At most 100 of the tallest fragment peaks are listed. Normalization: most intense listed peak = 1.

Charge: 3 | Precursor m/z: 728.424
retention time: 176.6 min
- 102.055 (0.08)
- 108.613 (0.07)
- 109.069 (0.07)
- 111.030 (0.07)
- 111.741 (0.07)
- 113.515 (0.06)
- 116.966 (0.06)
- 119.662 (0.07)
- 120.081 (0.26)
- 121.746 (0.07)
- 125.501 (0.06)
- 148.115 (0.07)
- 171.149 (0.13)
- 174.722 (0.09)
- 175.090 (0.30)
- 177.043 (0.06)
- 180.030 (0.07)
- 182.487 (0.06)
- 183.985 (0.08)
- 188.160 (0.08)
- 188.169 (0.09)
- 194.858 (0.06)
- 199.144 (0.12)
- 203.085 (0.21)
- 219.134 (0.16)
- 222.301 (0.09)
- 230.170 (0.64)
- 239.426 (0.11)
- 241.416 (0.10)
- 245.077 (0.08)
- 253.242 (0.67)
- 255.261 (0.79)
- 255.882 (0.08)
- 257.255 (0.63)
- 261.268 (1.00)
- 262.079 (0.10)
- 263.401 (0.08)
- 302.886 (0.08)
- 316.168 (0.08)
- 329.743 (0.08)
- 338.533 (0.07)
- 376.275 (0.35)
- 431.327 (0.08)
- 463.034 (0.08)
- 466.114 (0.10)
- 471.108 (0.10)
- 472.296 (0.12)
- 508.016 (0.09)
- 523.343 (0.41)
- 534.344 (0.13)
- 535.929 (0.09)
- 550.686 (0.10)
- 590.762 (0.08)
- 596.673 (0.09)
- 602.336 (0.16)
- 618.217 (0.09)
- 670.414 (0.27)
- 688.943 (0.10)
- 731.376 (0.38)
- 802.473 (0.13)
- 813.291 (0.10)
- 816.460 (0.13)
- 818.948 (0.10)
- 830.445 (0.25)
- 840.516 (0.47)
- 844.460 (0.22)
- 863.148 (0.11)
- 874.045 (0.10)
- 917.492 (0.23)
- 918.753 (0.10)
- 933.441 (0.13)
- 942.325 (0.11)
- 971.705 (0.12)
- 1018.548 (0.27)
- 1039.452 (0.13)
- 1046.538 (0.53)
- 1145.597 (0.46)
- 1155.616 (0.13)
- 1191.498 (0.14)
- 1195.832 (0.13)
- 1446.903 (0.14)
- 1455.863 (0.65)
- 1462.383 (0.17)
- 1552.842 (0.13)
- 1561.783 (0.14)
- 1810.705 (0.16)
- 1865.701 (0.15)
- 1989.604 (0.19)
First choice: AMIEK(tmt)DEVVVIGFFK(tmt)
Certainty: firm, 99%
Could also be: none
PTMs: a TMT 6/10/11-plex tag on K5 and a TMT 6/10/11-plex tag on K15 | Elemental formula: C97[13C]8H169N19[15N]2O26S | Monoisotopic mass: 2182.2477 Da | Cleavages seen: 10 of 14 | Order not shown by the fragments: A1-M2, E4-K5, I11-G12
Fragment ions: 102.055 [Imm-E], 120.081 [Imm-F], 175.090 [a2], 203.085 [b2], 230.170 [whole tag], 316.168 [b3], 376.275 [y1], 523.343 [y2], 602.336 [internal-EK(tmt)D], 670.414 [y3], 731.376 [internal-EK(tmt)DE], 802.473 [b5], 840.516 [y5], 917.492 [b6], 1018.548 [a7], 1046.538 [b7], 1145.597 [b8]

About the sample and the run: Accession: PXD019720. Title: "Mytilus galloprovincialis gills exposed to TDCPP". The specimen is from Mytilus galloprovincialis. Protease for the digest: trypsin. MS/MS acquired on LTQ Orbitrap Elite.